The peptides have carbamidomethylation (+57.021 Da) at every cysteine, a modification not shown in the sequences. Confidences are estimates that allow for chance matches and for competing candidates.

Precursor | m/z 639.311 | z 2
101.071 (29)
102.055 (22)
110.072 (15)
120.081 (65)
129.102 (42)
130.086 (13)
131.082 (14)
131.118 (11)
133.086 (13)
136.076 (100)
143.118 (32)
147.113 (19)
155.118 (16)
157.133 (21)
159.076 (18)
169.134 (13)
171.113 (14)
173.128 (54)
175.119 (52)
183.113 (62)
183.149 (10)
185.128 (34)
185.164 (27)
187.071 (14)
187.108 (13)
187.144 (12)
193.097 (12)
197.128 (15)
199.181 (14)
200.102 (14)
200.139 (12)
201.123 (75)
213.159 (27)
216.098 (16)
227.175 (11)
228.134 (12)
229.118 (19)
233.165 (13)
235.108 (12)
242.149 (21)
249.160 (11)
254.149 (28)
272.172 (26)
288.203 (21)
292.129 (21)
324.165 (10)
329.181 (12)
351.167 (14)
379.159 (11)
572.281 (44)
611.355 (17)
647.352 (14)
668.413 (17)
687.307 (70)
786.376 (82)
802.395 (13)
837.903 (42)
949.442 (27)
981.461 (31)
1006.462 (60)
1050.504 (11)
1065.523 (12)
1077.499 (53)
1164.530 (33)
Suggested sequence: LSAGYVDAYYR
Conf.: 99%
Elemental formula: C59H84N14O18 | Theoretical neutral mass: 1276.6088 Da | Backbone bonds with an ion: 8 of 10 | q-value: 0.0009 | Observed mass: 1276.607 Da | Specificity: one end was not made by the enzyme | Residues the ladder does not order: A8-Y10
Peak identities: y_1 175.119 | y_4 572.281 | y_5 687.307 | y_6 786.376 | y_7 949.442 | y_8 1006.462 | y_9 1077.499 | y_10 1164.530 | b_2 201.123 | b_4 329.181 | b_2-H2O 183.113 | b_3-H2O 254.149 | a_2 173.128 | int. SA-CO 131.082 | int. SA 159.076 | int. DA 187.071 | int. SAG 216.098 | int. AY 235.108 | int. AGY 292.129 | int. SAGY 379.159 | Imm-Y 136.076

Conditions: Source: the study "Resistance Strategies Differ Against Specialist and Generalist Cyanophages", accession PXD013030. Sample conditions: organism: Synechococcus; treatment: cyanophage infection. The digest was prepared with trypsin. MS instrument: Q Exactive | fragmentation: HCD.